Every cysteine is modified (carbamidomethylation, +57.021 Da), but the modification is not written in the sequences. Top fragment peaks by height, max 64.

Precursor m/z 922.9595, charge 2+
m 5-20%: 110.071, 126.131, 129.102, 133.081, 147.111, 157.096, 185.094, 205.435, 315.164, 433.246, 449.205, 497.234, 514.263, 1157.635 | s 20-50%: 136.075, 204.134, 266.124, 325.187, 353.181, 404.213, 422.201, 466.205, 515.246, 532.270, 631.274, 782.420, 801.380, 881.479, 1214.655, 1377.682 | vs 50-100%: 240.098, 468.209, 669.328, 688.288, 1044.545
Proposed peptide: (-17.03)-QQLDYGIYVIHQAEGK
Confidence in the match: 0.99
PTMs: cyclisation to pyroglutamate on the N-terminus
Precursor error: -3.3 ppm
Observed mass: 1843.904 Da
Stretches of unproven order: Q1-Q2, A13-E14
Fragment annotation: immonium H 110.071, y1-H2O 129.102, immonium Y 136.075, y1 147.111, y2 204.134, b2 240.098, internal HQ 266.124, y3-H2O 315.164, a3 325.187, b3 353.181, y4 404.213, internal GIYV 433.246, internal LDYG 449.205, internal HQAE 466.205, b4 468.209, y5-H2O 514.263, y5-NH3 515.246, y5 532.270, b5 631.274, y6 669.328, b6 688.288, y7 782.420, b7 801.380, y8 881.479, y9 1044.545, y10 1157.635, y11 1214.655

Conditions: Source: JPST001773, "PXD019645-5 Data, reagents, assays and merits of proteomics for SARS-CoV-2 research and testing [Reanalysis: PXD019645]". The enzyme used for digestion was trypsin. Spectra from Orbitrap Fusion Lumos.